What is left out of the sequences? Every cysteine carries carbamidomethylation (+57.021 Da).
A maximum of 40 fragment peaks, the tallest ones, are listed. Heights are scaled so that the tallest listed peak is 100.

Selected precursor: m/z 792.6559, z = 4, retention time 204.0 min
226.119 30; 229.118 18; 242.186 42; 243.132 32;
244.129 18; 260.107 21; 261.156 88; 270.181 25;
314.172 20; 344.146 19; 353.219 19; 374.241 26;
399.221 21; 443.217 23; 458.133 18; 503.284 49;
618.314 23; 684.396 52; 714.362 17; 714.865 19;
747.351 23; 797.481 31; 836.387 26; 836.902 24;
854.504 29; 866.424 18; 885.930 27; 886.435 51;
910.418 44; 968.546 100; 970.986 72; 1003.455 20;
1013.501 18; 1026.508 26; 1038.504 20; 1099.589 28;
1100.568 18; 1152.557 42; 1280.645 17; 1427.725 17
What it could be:
1. LKLEAELGNMQGLVEDFKNKYEDEINK (0.99)
Modified residues: none | Molecular formula: C139H223N35O47S | Share of listed intensity explained: 85% | Source protein: Keratin, type II cytoskeletal 8 (KRT8, P05787) | Taxon: Homo sapiens | Order taken from the database: L1-K2, L3-E6, G12-L13, E15-D16, N26-K27
Assigned peaks:
229.118  int. VE
242.186  b2
243.132  int. LE
244.129  y2-NH3
260.107  int. MQ
261.156  y2
270.181  int. GLV
314.172  int. LEA
344.146  int. VED
374.241  y3
443.217  int. LEAE
503.284  y4
618.314  y5
684.396  b6
714.362  y11++
714.865  y11++ M+1
747.351  y6
797.481  b7
836.387  y13++
854.504  b8
885.930  y14++
886.435  y14++ M+1
910.418  y7
968.546  b9
970.986  y16++
1026.508  y17-NH3++
1038.504  y8
1099.589  b10
1152.557  y9
1280.645  y10
1427.725  y11

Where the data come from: Organism: Homo sapiens. Recorded for this sample: material: colon mucosa biopsy; clinical group: rheumatoid arthritis, gastrointestinal healthy; method: label-free LC-MS/MS, Q Exactive Plus, positive DDA. The enzyme used for digestion was trypsin. Fragmentation used: HCD.